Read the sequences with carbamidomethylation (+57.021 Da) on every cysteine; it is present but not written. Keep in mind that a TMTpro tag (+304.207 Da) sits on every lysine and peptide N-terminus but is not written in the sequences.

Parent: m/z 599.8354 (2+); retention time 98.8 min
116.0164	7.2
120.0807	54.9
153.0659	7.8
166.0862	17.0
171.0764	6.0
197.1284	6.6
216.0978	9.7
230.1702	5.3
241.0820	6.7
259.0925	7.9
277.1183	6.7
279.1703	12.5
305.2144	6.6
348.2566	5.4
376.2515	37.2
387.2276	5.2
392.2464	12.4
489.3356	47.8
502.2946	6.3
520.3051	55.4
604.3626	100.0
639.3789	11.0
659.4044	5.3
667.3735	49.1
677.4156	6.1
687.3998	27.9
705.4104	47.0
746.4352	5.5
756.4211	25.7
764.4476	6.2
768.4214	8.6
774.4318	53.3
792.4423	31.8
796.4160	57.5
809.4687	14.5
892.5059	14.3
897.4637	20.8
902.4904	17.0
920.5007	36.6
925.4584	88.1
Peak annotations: y1 166.0862, y2 279.1703, b1 376.2515, b2 489.3356, b3 604.3626, b4 705.4104, b5 792.4423, b6 920.5007, b4-18 687.3998, b5-18 774.4318, b6-18 902.4904, a1 348.2566, a4 677.4156, a5 764.4476, a6 892.5059, int(SQ) 216.0978, imm(F) 120.0807, cleaved tag 305.2144
Top candidate: AIDTSQLF
Confidence: 0.99
Modifications: only the fixed ones
Chemical formula: C48[13C]7H88N10[15N]2O17
Monoisotopic mass: 1197.6566 Da
Precursor error: -0.3 ppm
Backbone bonds with an ion: 7 of 7
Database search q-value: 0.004
Precursor neutral mass: 1197.656 Da
Cleavage: one end was not made by the enzyme

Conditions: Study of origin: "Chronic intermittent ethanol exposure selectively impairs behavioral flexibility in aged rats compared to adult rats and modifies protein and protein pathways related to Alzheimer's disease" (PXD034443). The sample analysed here came from Rattus norvegicus. Sample details: material: hippocampus; time: young adult (8 weeks old at start); tmt mix: ethanol gavage and water gavage rats; fraction: 2. The protein sample was treated with trypsin for digestion. Acquired on Q Exactive HF.